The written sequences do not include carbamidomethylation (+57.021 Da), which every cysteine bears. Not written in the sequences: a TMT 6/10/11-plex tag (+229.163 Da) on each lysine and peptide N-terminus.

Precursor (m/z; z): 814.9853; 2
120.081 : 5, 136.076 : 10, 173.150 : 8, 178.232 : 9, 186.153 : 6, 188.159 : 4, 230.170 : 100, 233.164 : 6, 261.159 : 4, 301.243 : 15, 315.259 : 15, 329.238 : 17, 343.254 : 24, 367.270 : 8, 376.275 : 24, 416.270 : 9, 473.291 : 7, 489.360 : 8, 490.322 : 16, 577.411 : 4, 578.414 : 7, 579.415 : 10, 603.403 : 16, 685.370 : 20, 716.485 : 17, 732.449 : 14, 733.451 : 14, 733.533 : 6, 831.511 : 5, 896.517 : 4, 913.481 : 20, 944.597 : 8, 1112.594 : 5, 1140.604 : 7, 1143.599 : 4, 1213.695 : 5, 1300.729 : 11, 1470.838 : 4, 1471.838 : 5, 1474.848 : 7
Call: VSGPDLDLNLK
ID confidence: confident, 99%
Competing matches: none
Monoisotopic mass: 1627.9551 Da | Share of listed intensity explained: 59% | Bond coverage: 9 of 10 | From protein: AHNAK nucleoprotein (Ahnak, A0ABK0LFP9) | Location: 5099-5109 | Organism: Rattus norvegicus | Residues whose order the peaks leave open: P4-D5
Assigned peaks: whole tag at 230.170 | a1 at 301.243 | b1 at 329.238 | y1 at 376.275 | b2 at 416.270 | b3 at 473.291 | y2 at 489.360 | y3 at 603.403 | b5 at 685.370 | y4 at 716.485 | y5 at 831.511 | b7 at 913.481 | y6 at 944.597 | b9 at 1140.604 | y9 at 1213.695 | y10 at 1300.729

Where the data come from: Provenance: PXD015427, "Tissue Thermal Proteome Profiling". Derived from Rattus norvegicus. Cleaved with trypsin. Setup: Q Exactive, HCD.